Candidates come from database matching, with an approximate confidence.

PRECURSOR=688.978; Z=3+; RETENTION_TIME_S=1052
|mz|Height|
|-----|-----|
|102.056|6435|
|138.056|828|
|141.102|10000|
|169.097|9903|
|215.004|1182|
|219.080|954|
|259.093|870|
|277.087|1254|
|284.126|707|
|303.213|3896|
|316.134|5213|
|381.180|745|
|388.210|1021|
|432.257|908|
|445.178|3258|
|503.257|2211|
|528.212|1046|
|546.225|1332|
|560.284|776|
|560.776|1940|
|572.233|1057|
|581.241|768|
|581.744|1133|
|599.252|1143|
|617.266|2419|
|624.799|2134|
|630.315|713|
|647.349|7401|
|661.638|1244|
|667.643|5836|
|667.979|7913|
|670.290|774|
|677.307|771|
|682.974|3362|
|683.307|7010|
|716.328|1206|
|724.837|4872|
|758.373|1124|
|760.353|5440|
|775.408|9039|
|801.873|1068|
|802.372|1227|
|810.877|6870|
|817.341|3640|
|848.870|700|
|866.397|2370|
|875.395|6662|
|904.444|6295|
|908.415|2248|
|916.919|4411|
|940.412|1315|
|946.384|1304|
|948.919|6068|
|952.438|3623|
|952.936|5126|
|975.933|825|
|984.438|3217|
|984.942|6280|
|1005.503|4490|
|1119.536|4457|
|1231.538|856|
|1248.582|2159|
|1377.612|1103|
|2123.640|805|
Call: PAM(ox)ETAAEENTEQSQERK (prob. 99%)
Calculated mass: 2063.9066 Da; Protein match: Neuronal membrane glycoprotein M6-b (Gpm6b, P35803); Residues: 3-20; Observed mass: 2063.912 Da
Fragment ions: a_2 = 141.102 | b_2 = 169.097 | y_6 = 775.408 | precursor-64(3+) M+1 = 667.979 | y_5 = 647.349 | precursor-17(3+) = 683.307 | y_14(2+) = 810.877 | y_15(2+) = 875.395 | immonium E = 102.056 | y_7 = 904.444 | y_17(2+) M+1 = 984.942 | y_16(2+) = 948.919 | precursor-64(3+) = 667.643 | y_13(2+) = 760.353 | b_3 = 316.134 | y_17-64(2+) M+1 = 952.936 | y_12(2+) = 724.837 | y_8 = 1005.503 | y_9 = 1119.536 | y_16-64(2+) = 916.919 | y_2 = 303.213 | b_8 = 817.341 | y_17-64(2+) = 952.438 | precursor-18(3+) = 682.974 | b_4 = 445.178 | y_17(2+) = 984.438 | b_6 = 617.266 | y_15-18(2+) = 866.397 | y_8(2+) = 503.257 | y_10 = 1248.582 | y_10(2+) = 624.799 | b_5 = 546.225 | y_16-17(2+) = 940.412 | b_9 = 946.384 | int. M(ox)E = 277.087 | y_14-17(2+) = 802.372 | y_12-17(2+) = 716.328 | b_6-18 = 599.252 | y_6-17 = 758.373 | y_11 = 1377.612 | y_14-18(2+) = 801.873 | b_5-18 = 528.212 | y_6(2+) = 388.210 | int. AM(ox) = 219.080 | y_3 = 432.257 | int. EE = 259.093 | y_10-17 = 1231.538 | y_17-17(2+) = 975.933 | y_9(2+) = 560.284 | b_7-18 = 670.290 | b_4-64 = 381.180 | y_5-17 = 630.315

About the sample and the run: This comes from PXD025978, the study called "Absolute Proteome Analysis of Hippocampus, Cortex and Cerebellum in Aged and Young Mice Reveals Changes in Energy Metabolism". The sample comes from Mus musculus. Conditions of this sample: strain: C57BL/10J; extract: SDS lysate, MED FASP LysC and trypsin digest. Digestion of the proteins employed trypsin. Mass spectrometer Q Exactive HF, fragmentation HCD.